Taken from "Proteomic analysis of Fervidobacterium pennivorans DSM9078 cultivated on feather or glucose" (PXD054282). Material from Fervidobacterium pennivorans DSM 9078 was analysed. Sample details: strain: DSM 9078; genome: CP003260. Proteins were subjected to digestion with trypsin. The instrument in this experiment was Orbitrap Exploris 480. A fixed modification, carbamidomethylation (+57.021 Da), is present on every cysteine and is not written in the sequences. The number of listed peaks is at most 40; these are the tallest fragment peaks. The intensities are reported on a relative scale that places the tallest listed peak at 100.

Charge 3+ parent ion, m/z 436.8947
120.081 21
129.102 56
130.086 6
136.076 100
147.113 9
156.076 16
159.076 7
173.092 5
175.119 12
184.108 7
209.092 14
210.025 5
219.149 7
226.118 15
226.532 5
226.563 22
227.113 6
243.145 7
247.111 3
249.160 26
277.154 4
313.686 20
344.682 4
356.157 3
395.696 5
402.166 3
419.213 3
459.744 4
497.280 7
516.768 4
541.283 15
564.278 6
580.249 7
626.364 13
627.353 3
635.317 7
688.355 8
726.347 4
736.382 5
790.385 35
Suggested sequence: YLNKPLSHEAH
Estimated probability: 99%
Close rivals: none
Molecular formula: C59H89N17O17
Error: +0.0 ppm
Share of listed intensity explained: 46%
Bond coverage: 8 of 10
Organism: Fervidobacterium pennivorans
Termini: one end was not made by the enzyme
Order taken from the database: Y1-L2, P5-L6
Labelled peaks: Imm-Y 136.08 | y1 156.08 | y2 227.11 | int NK 243.15 | y4^2 247.11 | a2 249.16 | b2 277.15 | y3 356.16 | y7^2 395.70 | y8^2 459.74 | y9^2 516.77 | int PLSHE 564.28 | y5 580.25 | int PLSHEA 635.32 | y7 790.39